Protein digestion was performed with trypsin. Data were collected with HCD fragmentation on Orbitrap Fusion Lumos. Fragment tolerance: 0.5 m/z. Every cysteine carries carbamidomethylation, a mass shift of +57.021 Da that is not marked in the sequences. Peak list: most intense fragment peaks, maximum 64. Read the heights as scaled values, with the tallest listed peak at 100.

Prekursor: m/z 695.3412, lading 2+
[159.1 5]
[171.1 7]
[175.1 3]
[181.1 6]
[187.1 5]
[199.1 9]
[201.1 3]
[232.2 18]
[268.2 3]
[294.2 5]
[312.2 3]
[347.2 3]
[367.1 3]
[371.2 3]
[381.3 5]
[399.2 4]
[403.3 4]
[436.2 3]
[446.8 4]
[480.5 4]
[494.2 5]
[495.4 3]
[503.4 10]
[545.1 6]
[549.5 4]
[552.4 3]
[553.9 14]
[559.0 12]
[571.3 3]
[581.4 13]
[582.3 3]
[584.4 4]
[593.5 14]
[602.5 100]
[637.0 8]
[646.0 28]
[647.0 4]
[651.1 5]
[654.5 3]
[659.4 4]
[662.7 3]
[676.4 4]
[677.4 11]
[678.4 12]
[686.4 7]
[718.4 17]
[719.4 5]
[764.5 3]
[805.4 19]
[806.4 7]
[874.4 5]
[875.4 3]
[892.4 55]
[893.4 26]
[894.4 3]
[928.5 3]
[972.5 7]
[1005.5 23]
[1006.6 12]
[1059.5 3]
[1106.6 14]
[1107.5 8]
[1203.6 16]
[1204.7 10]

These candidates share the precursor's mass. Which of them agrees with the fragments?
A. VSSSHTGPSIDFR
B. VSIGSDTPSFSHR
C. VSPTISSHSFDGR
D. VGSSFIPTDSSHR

The answer is C. Matching the b and y ions to the spectrum gives 9 for A, 8 for B, 18 for C and 5 for D.

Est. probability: 99%
Assignments:
- 159.1: a2
- 175.1: y1
- 187.1: b2
- 232.2: y2
- 347.2: y3
- 367.1: b4-H2O
- 403.3: y7++
- 446.8: y8++
- 494.2: y4
- 503.4: y9++
- 553.9: y10++
- 581.4: y5
- 582.3: y5 isotope
- 593.5: y11-H2O++
- 602.5: y11++
- 646.0: y12++
- 654.5: b7-H2O
- 686.4: precursor-H2O++
- 718.4: y6
- 719.4: y6 isotope
- 805.4: y7
- 806.4: y7 isotope
- 874.4: y8-H2O
- 892.4: y8
- 893.4: y8 isotope
- 1005.5: y9
- 1006.6: y9 isotope
- 1106.6: y10
- 1107.5: y10 isotope
- 1203.6: y11
- 1204.7: y11 isotope